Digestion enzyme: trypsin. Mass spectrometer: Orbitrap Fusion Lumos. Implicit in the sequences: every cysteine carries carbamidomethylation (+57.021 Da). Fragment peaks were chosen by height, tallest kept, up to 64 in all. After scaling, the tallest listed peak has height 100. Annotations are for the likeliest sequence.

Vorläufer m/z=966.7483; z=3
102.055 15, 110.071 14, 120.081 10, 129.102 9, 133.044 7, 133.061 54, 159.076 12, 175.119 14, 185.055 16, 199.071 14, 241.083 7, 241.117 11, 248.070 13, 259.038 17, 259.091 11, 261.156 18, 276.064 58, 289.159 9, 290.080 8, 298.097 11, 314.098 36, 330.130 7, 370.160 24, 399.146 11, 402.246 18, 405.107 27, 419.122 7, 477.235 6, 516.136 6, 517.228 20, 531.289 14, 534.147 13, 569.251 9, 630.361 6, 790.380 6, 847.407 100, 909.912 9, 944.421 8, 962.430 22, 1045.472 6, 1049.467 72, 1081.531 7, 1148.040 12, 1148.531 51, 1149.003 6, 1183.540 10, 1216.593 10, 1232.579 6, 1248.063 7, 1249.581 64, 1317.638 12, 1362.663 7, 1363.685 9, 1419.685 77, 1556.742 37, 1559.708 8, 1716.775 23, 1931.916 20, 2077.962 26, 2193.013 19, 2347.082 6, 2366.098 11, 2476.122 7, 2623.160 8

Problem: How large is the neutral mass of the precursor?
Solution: 2897.223 Da, the result of (m/z minus 1.00728) times 3.

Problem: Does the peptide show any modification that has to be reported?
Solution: No modification to report.

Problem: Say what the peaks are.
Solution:
- y1 +R, 175.119
- y2 +N, 289.159
- y3 +L, 402.246
- y4 +E, 531.289
- y5 +V, 630.361
- y6 +C, 790.380
- y7 +G, 847.407
- y8 +D, 962.430
- y9 +S, 1049.467
- y10 +V, 1148.531
- y11 +T, 1249.581
- y12 +L, 1362.663
- y13 +G, 1419.685
- y14 +H, 1556.742
- y15 +C, 1716.775
- y18 +FLT, 2077.962
- y19 +D, 2193.013
- y23, 2623.160
- b2 +DC, 276.064
- b3 +E, 405.107
- b4 +E, 534.147
- y8-H2O, 944.421
- y21-H2O, 2347.082
- y22-H2O, 2476.122
- b4-H2O, 516.136
- a2, 248.070
- internal-EE-H2O, 241.083
- internal-EE, 259.091
- internal-CE, 290.080
- internal-CH, 298.097
- internal-EEA, 330.130
- internal-TCH, 399.146
- internal-CEE, 419.122
- internal-TDFL, 477.235
- Imm-E, 102.055
- Imm-H, 110.071
- Imm-F, 120.081
- Imm-C(cam), 133.044

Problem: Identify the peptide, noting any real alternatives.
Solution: DCEEATDFLTCHGLTVSDGCVELNR (confidence 99%)

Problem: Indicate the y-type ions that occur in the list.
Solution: y1, y2, y3, y4, y5, y6, y7, y8, y9, y10, y11, y12, y13, y14, y15, y18, y19 and y23.

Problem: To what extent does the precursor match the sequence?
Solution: Taking 966.7495 as the calculated m/z, the error equals -1.2 ppm.